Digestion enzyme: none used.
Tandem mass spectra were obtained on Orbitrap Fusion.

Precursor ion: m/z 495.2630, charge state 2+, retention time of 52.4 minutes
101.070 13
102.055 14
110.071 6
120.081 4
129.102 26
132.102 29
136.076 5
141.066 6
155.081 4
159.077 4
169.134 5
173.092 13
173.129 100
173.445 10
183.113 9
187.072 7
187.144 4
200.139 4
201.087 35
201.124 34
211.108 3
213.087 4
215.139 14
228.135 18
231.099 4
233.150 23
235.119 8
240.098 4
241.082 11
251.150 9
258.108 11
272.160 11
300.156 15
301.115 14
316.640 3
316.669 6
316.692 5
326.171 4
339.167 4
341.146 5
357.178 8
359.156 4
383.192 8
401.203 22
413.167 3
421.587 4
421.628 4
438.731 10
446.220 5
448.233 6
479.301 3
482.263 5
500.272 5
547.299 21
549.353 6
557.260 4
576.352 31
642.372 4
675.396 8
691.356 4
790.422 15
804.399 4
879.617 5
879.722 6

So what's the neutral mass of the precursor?
That works out to 988.511 Da: (m/z − 1.00728) × 2.

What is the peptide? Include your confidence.
TVAEVQETL (firm)

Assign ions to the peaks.
ion	m/z
imm Q	101.070
imm E	102.055
y1	132.102
a2	173.129
b2-H2O	183.113
b2	201.124
y2-H2O	215.139
y2	233.150
b3	272.160
int VAE	300.156
int EVQ-H2O	339.167
int QET-H2O	341.146
int EVQ	357.178
int QET	359.156
b4-H2O	383.192
b4	401.203
b5-H2O	482.263
b5	500.272